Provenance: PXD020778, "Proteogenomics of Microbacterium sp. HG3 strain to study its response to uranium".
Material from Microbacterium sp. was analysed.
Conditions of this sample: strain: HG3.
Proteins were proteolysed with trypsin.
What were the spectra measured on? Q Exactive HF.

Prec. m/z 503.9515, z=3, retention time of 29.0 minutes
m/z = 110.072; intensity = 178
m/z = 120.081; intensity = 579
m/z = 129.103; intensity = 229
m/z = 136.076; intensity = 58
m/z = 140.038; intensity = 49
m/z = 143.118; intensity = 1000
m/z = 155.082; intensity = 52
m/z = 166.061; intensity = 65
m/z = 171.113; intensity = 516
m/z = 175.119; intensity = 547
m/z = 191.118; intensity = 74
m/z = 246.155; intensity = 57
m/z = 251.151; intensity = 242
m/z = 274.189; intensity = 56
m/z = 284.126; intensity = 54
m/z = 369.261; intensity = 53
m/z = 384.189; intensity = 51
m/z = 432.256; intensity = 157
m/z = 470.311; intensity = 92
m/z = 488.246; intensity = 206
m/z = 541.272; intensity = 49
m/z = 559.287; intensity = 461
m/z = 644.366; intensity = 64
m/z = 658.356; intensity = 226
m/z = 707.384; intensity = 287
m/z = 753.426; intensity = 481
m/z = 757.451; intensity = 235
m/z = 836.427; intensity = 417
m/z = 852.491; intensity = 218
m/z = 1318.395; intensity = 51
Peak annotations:
- 175.119: y1 +R
- 488.246: y4 +SPE
- 559.287: y5 +A
- 658.356: y6 +V
- 369.261: b3 +RVL
- 470.311: b4 +T
- 753.426: b7 +PGE
- 852.491: b8 +V
- 384.189: y3-NH3
- 541.272: y5-H2O
- 284.126: int PGE
First choice: RVLTPGEVVASPER (confidence 0.99)
Modifications: none | Elemental formula: C65H112N20O21 | Monoisotopic mass: 1508.8311 Da | Bond coverage: 7 of 13 | Observed mass: 1508.833 Da | Residues the ladder does not order: R1-L3, P5-E7, S11-E13